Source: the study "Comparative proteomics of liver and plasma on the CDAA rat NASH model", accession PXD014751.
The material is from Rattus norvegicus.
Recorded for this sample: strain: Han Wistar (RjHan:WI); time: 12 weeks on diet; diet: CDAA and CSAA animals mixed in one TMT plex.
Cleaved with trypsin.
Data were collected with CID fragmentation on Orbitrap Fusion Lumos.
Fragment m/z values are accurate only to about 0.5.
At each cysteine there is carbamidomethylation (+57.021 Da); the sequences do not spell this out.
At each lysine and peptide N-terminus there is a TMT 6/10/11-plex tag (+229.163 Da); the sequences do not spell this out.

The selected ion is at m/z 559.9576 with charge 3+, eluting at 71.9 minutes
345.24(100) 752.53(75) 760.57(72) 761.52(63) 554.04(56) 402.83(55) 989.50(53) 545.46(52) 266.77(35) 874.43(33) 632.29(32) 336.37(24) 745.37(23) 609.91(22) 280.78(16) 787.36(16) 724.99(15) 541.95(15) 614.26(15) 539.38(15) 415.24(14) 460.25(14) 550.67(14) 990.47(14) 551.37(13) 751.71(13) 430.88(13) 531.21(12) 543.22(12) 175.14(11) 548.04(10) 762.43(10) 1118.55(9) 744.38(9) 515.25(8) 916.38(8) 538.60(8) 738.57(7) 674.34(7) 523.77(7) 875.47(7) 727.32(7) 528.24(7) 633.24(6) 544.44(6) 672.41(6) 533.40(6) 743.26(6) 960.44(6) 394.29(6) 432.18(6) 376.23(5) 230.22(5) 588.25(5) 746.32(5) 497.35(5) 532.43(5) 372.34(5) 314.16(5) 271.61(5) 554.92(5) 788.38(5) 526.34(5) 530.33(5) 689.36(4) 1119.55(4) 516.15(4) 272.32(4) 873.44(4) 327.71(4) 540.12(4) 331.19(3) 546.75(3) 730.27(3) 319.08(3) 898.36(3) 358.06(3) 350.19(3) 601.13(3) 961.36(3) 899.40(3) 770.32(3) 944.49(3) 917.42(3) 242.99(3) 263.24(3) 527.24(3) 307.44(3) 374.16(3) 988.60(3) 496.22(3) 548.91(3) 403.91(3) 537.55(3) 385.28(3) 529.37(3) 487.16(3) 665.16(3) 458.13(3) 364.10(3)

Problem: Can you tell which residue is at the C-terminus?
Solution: Residue: arginine (R).

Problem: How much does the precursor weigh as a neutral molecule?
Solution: Computed: 1676.851 Da. Method: (m/z − 1.00728) × 3.

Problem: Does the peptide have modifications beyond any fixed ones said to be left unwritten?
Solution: No modifications to list.

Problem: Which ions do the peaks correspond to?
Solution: 175.14 [y1] | 280.78 [y4(2+)] | 689.36 [y5] | 345.24 [y5(2+)] | 402.83 [y6(2+)] | 523.77 [y8(2+)] | 609.91 [y10(2+)] | 460.25 [b2] | 531.21 [b3] | 632.29 [b4] | 745.37 [b5] | 874.43 [b6] | 989.50 [b7] | 1118.55 [b8] | 752.53 [b11(2+)] | 314.16 [y2-17] | 415.24 [y3-17] | 543.22 [y4-17] | 787.36 [y6-17] | 614.26 [b4-18] | 550.67 [b8-18(2+)] | 554.04 [prec-18(3+)] | 633.24 [b4 isotope] | 746.32 [b5 isotope] | 788.38 [y6-17 isotope] | 875.47 [b6 isotope] | 990.47 [b7 isotope] | 1119.55 [b8 isotope]

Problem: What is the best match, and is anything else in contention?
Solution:
  TEATLEDEQTRR (very strong, 99%)

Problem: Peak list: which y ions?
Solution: y1, y4, y5, y6, y8 and y10.

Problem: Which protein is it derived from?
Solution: Ribosome-binding protein 1 (Rrbp1, F1M853), residues 1340 to 1351.